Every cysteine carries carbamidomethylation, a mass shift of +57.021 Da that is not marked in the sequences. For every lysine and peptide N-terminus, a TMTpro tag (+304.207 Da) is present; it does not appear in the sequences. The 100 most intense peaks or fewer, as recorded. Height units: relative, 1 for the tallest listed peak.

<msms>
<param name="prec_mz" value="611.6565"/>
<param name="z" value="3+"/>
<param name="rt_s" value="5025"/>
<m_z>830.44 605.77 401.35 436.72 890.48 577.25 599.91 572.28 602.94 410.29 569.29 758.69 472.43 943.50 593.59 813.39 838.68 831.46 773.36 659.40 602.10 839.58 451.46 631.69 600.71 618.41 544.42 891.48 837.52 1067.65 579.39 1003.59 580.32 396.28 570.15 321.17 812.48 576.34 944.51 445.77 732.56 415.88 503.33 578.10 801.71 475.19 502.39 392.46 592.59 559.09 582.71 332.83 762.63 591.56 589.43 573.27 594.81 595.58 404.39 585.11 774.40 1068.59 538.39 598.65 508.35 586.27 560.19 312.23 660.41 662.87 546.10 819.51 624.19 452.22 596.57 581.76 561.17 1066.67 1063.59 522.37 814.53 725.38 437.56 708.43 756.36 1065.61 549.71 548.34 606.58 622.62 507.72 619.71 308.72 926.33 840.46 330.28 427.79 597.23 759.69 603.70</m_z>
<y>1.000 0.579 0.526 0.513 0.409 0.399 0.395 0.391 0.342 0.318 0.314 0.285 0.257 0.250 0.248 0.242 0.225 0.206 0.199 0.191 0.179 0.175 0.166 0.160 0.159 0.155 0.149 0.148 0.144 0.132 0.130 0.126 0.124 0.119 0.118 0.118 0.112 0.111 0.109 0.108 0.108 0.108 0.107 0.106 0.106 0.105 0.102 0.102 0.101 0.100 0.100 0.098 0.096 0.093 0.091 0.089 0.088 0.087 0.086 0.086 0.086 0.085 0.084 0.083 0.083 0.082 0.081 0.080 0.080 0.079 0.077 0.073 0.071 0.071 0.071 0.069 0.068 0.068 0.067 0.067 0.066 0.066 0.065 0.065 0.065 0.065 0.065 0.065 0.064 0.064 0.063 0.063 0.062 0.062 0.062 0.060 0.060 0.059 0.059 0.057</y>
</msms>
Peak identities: 312.23 [y2], 330.28 [y5^2], 404.39 [b1], 410.29 [b5^2], 415.88 [y7^2], 472.43 [y8^2], 475.19 [y3], 502.39 [b7^2], 503.33 [b2], 507.72 [y9^2], 572.28 [y4], 573.27 [y4 M+1], 605.77 [p-18^3], 618.41 [b3], 659.40 [y5], 660.41 [y5 M+1], 756.36 [y6-17], 773.36 [y6], 774.40 [y6 M+1], 819.51 [b5], 830.44 [y7], 831.46 [y7 M+1], 890.48 [b6], 891.48 [b6 M+1], 943.50 [y8], 944.51 [y8 M+1], 1003.59 [b7]
Candidate sequences: {"VVDNSALGNSPYHR": "very strong"}
PTMs: only the fixed ones
Monoisotopic mass: 1831.9501 Da
Matched intensity: 37%
Backbone bonds with an ion: 11 of 13
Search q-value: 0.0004
Protein: Large ribosomal subunit protein uL14m (MRPL14, Q6P1L8)
Protein's organism: Homo sapiens
Observed mass: 1831.948 Da
Residues whose order the peaks leave open: N4-S5, H13-R14

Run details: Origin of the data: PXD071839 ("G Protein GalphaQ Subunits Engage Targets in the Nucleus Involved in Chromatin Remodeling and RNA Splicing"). Species sampled: Homo sapiens. The digestion used trypsin. Data were collected with CID fragmentation on Orbitrap Fusion. Fragment tolerance: 0.5 m/z.